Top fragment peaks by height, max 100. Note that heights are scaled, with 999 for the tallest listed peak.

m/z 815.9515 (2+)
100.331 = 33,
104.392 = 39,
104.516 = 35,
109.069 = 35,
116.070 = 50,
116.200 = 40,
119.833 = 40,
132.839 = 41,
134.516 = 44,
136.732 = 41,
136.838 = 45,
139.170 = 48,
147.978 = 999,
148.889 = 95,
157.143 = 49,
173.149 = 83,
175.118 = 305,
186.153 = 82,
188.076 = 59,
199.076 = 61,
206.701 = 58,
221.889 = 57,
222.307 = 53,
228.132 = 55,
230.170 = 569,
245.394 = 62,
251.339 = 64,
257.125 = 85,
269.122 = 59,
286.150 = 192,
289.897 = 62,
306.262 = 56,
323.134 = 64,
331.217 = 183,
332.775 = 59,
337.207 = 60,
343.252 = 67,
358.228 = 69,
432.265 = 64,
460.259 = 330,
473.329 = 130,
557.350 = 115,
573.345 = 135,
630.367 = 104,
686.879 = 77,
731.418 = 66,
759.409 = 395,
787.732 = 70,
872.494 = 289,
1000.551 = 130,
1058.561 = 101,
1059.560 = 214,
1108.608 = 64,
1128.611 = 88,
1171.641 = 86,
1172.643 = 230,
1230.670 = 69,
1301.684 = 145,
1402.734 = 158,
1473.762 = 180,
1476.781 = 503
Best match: [+229.1629]-TELGELQQTVQR, 99%
Mods: a TMT 6/10/11-plex tag on the N-terminus | Chemical formula: C66[13C]4H120N19[15N]O24 | Calculated mass: 1629.8889 Da | Error: -0.3 ppm | Protein: Nuclear mitotic apparatus protein 1 (NUMA1, A0A8I3N6X9) | Species: Canis lupus | Order not shown by the fragments: T9-Q11
Fragment annotation:
- 175.118: y1
- 1058.561: y9
- 1171.641: y10
- 331.217: b1
- 460.259: b2
- 573.345: b3
- 630.367: b4
- 759.409: b5
- 872.494: b6
- 1000.551: b7
- 1128.611: b8
- 286.150: y2-NH3
- 432.265: a2
- 731.418: a5
- 230.170: tag ion

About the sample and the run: Sample source (organism): Canis lupus familiaris. Sample details: strain: MDCK-II. The peptides come from proteins digested with trypsin. Measurements were performed with Orbitrap Fusion Lumos as the instrument.